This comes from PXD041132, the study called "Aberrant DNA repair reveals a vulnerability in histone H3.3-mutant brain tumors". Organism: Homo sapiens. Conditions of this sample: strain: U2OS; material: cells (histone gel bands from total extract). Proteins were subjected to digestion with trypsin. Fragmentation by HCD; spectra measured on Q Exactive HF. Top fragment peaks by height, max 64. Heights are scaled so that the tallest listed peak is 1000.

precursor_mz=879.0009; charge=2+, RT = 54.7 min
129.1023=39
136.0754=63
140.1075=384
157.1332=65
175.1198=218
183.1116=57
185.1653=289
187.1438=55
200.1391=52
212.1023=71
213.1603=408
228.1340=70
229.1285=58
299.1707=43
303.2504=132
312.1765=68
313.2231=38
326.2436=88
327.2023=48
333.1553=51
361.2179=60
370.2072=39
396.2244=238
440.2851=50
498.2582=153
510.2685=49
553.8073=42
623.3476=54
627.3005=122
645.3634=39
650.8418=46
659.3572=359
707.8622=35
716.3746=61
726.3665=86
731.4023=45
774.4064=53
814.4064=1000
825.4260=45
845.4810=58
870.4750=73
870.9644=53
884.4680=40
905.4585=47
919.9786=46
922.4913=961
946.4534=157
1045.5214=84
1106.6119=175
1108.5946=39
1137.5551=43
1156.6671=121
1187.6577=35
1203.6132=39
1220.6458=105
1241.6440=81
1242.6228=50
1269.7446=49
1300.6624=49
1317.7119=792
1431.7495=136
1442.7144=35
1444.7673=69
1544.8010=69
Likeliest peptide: IVLNPNK(prop)PVVEWHR (90%)
Mods: propionylation on K7; Elemental formula: C82H129N23O20; Calculated mass: 1755.9784 Da; Error: +5.0 ppm; Matched intensity: 61%; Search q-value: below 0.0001; Source protein: ADP-dependent glucokinase (ADPGK, Q9BRR6); Residues: 444-457; Species: Homo sapiens; Precursor neutral mass: 1755.987 Da
Peak assignments:
129.1023=39 (?)
136.0754=63 (?)
140.1075=384 (?)
157.1332=65 (?)
175.1198=218 (y1)
183.1116=57 (?)
185.1653=289 (a2)
187.1438=55 (?)
200.1391=52 (internal LN-CO)
212.1023=71 (internal NP)
213.1603=408 (b2)
228.1340=70 (internal LN)
229.1285=58 (?)
299.1707=43 (internal NK(prop))
303.2504=132 (?)
312.1765=68 (y2)
313.2231=38 (?)
326.2436=88 (b3)
327.2023=48 (internal VLN)
333.1553=51 (?)
361.2179=60 (?)
370.2072=39 (?)
396.2244=238 (internal PNK(prop))
440.2851=50 (b4)
498.2582=153 (y3)
510.2685=49 (internal NPNK(prop))
553.8073=42 (y8++)
623.3476=54 (?)
627.3005=122 (y4)
645.3634=39 (?)
650.8418=46 (y10-NH3++)
659.3572=359 (y10++)
707.8622=35 (y11-NH3++)
716.3746=61 (y11++)
726.3665=86 (y5)
731.4023=45 (?)
774.4064=53 (?)
814.4064=1000 (?)
825.4260=45 (y6)
845.4810=58 (?)
870.4750=73 (precursor-NH3++)
870.9644=53 (?)
884.4680=40 (?)
905.4585=47 (y7-NH3)
919.9786=46 (?)
922.4913=961 (y7)
946.4534=157 (?)
1045.5214=84 (?)
1106.6119=175 (y8)
1108.5946=39 (?)
1137.5551=43 (?)
1156.6671=121 (?)
1187.6577=35 (?)
1203.6132=39 (y9-NH3)
1220.6458=105 (y9)
1241.6440=81 (?)
1242.6228=50 (?)
1269.7446=49 (?)
1300.6624=49 (y10-NH3)
1317.7119=792 (y10)
1431.7495=136 (y11)
1442.7144=35 (?)
1444.7673=69 (?)
1544.8010=69 (?)